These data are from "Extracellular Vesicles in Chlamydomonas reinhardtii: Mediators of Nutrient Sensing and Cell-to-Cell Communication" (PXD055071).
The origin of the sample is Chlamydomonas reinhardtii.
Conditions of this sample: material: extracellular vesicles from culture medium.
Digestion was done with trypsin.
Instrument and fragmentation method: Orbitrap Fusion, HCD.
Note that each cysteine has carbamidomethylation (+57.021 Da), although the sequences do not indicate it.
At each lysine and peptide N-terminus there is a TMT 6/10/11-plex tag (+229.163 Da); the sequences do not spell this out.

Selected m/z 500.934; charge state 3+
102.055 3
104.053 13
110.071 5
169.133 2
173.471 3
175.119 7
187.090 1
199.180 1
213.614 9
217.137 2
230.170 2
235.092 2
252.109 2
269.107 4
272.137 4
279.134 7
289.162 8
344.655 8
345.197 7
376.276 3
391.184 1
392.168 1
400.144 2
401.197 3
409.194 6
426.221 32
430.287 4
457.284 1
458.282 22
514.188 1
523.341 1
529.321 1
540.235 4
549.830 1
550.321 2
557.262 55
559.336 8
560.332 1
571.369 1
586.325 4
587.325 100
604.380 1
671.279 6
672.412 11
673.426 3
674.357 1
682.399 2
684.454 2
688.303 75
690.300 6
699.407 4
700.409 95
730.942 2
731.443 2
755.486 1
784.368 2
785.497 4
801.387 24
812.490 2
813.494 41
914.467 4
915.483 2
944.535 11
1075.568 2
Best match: DLELLMMHNR, probability 99%
PTMs: only the fixed ones
Theoretical neutral mass: 1499.7791 Da
Intensity explained: 90%
Bonds covered: 9 of 9
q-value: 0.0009
Protein: Uncharacterized protein (CHLRE_06g289550v5, A8J2G4)
Protein's organism: Chlamydomonas reinhardtii
Neutral mass: 1499.780 Da
Residues the ladder does not order: none
Fragment ions:
| m/z | ion |
|---|---|
| 175.119 | y1 |
| 289.162 | y2 |
| 426.221 | y3 |
| 213.614 | y3^2 |
| 557.262 | y4 |
| 279.134 | y4^2 |
| 688.303 | y5 |
| 344.655 | y5^2 |
| 801.387 | y6 |
| 401.197 | y6^2 |
| 914.467 | y7 |
| 345.197 | b1 |
| 458.282 | b2 |
| 587.325 | b3 |
| 700.409 | b4 |
| 813.494 | b5 |
| 944.535 | b6 |
| 1075.568 | b7 |
| 272.137 | y2-NH3 |
| 409.194 | y3-NH3 |
| 540.235 | y4-NH3 |
| 671.279 | y5-NH3 |
| 682.399 | b4-H2O |
| 430.287 | a2 |
| 672.412 | a4 |
| 785.497 | a5 |
| 252.109 | internal-HN |
| 269.107 | internal-MH |
| 400.144 | internal-MMH |
| 514.188 | internal-MMHN |
| 102.055 | E immonium |
| 104.053 | M immonium |
| 110.071 | H immonium |
| 230.170 | tag ion |